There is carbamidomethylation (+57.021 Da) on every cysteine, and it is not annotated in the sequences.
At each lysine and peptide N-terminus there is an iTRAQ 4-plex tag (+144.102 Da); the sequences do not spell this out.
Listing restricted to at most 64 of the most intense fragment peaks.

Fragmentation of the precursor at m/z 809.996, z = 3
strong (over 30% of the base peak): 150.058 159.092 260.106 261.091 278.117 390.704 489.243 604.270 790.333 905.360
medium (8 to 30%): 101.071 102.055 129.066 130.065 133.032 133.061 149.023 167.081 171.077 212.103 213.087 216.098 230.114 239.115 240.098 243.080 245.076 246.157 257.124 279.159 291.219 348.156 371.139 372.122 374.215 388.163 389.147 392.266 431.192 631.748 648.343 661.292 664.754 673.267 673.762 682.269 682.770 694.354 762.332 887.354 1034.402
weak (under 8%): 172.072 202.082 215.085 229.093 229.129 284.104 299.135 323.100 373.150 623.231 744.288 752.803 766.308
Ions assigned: 101.07 = immonium Q, 102.06 = immonium E, 150.06 = y1, 159.09 = immonium W, 172.07 = int. NG, 202.08 = int. NS, 212.10 = int. TQ-H2O, 216.10 = int. NT, 229.09 = int. NN, 229.13 = int. QQ-CO, 230.11 = int. TQ, 245.08 = int. ED, 246.16 = b1, 257.12 = int. QQ, 260.11 = y2-H2O, 261.09 = y2-NH3, 278.12 = y2, 374.22 = b2, 388.16 = y3-H2O, 389.15 = y3-NH3, 431.19 = int. NSTQ, 489.24 = b3, 604.27 = b4, 661.29 = b5, 790.33 = b6, 887.35 = b7-H2O, 905.36 = b7, 1034.40 = b8
Leading candidate: TQDDGEDENNTWNGNSTQQM
How sure: 99%
Also possible: none
Modifications: only the fixed ones
Formula: C92[13C]3H142N29[15N]O43S
Intensity explained: 64%
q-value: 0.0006
Species: Homo sapiens

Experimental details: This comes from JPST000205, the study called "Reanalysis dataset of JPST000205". Biological source: Homo sapiens. iTRAQ 4-plex labelled peptides from HCT116 clones, SCX fractionation, reversed-phase LC-MS/MS on LTQ Orbitrap Velos with HCD (and CID) fragmentation. Sample details: strain: HCT116; material: cells; health: colorectal cancer; itraq mix: metastatic clone (116, 117) vs non-metastatic parent clone (114, 115). The peptides result from digestion with trypsin. MS instrument: LTQ Orbitrap Velos.